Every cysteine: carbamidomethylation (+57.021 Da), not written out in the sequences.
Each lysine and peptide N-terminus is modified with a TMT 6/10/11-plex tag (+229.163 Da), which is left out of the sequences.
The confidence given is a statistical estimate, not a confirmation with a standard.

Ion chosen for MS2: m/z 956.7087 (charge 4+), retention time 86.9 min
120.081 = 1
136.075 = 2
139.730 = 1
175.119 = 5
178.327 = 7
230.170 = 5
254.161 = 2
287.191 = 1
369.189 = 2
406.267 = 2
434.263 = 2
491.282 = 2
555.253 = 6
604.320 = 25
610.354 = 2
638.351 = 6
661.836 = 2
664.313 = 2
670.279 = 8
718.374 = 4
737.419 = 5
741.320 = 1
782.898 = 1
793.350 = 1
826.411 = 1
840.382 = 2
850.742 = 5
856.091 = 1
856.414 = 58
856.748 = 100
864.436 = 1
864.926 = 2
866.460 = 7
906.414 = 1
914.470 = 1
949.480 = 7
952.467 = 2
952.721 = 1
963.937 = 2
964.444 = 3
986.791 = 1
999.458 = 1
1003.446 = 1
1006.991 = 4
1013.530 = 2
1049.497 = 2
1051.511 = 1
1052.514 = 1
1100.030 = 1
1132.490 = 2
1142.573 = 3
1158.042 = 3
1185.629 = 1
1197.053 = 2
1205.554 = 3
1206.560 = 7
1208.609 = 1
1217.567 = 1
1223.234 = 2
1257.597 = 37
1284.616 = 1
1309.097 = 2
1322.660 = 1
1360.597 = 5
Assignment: GFGFVEFEDPRDADDAVYELDGKELCSER [99%]
Monoisotopic mass: 3822.8089 Da; Share of listed intensity explained: 84%; Cleavages seen: 21 of 28; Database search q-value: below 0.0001; Taxon: Homo sapiens; Stretches of unproven order: P10-D12, A13-D14, G22-K23, L25-E28
Assignments:
120.081 = 1 Imm-F
136.075 = 2 Imm-Y
139.730 = 1 ?
175.119 = 5 y1
178.327 = 7 ?
230.170 = 5 whole tag
254.161 = 2 internal-PR
287.191 = 1 b1
369.189 = 2 internal-DPR
406.267 = 2 a2
434.263 = 2 b2
491.282 = 2 b3
555.253 = 6 internal-PRDAD
604.320 = 25 y8^2+
610.354 = 2 a4
638.351 = 6 b4
661.836 = 2 y9^2+
664.313 = 2 y5
670.279 = 8 internal-PRDADD
718.374 = 4 y10^2+
737.419 = 5 b5
741.320 = 1 ?
782.898 = 1 y11^2+
793.350 = 1 y6
826.411 = 1 ?
840.382 = 2 ?
850.742 = 5 ?
856.091 = 1 ?
856.414 = 58 y20^3+
856.748 = 100 y20^3+ isotope
864.436 = 1 y12^2+
864.926 = 2 ?
866.460 = 7 b6
906.414 = 1 b14^2+
914.470 = 1 ?
949.480 = 7 y14^2+
952.467 = 2 ?
952.721 = 1 ?
963.937 = 2 b15^2+
964.444 = 3 b15^2+ isotope
986.791 = 1 y23^3+
999.458 = 1 b16^2+
1003.446 = 1 ?
1006.991 = 4 y15^2+
1013.530 = 2 b7
1049.497 = 2 ?
1051.511 = 1 ?
1052.514 = 1 ?
1100.030 = 1 y17^2+
1132.490 = 2 ?
1142.573 = 3 b8
1158.042 = 3 ?
1185.629 = 1 ?
1197.053 = 2 ?
1205.554 = 3 ?
1206.560 = 7 ?
1208.609 = 1 ?
1217.567 = 1 ?
1223.234 = 2 ?
1257.597 = 37 b9
1284.616 = 1 ?
1309.097 = 2 b21^2+
1322.660 = 1 y9
1360.597 = 5 ?

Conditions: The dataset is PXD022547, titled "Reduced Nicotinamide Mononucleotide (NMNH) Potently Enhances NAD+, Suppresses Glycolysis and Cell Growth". Origin (species): Homo sapiens. The sample: material: cultured cells. Enzymatic digestion was performed using trypsin. Fragmentation was carried out by HCD, with Orbitrap Fusion Lumos as the instrument.